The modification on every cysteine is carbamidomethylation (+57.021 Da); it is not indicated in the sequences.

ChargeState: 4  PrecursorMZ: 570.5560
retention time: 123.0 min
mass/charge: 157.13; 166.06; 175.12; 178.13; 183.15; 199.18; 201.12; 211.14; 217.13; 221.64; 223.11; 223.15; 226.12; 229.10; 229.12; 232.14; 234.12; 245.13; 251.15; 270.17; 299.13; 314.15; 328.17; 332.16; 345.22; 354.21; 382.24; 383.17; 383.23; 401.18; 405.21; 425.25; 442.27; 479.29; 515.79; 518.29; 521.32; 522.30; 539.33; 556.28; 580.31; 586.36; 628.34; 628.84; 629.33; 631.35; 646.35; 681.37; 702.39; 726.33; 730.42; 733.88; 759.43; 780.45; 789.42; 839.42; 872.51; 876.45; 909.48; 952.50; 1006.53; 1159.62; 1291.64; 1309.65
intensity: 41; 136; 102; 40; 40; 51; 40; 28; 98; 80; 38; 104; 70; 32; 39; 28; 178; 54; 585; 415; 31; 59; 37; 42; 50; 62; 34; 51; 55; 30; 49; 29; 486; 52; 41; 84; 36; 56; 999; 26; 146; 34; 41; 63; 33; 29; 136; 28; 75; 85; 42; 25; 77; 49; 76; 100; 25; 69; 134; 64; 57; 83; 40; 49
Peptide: LHPQKPMVVEPFSSYPPLGR
Match confidence: confident
Molecular formula: C106H163N27O27S
Precursor neutral mass: 2278.195 Da
Identified fragments:
175.12: y1
232.14: y2
345.22: y3
442.27: y4
221.64: y4²⁺
539.33: y5
270.17: y5²⁺
702.39: y6
789.42: y7
876.45: y8
251.15: b2
515.79: b9²⁺
1159.62: b10
580.31: b10²⁺
628.84: b11²⁺
425.25: y4-NH3
522.30: y5-NH3
223.15: a2
183.15: internal-PL-CO
201.12: internal-VE-CO
211.14: internal-PL
217.13: internal-PF-CO
226.12: internal-PQ
229.10: internal-PM
229.12: internal-VE
245.13: internal-PF
314.15: internal-PFS-H2O
328.17: internal-PMV
332.16: internal-PFS
354.21: internal-PQK
556.28: internal-PMVVE
681.37: internal-PQKPMV

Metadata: In terms of species, the sample is from Sparus aurata. Experimental condition: material: skin mucus; treatment: hypoxia. Cleaved with trypsin. Data acquired on Q Exactive.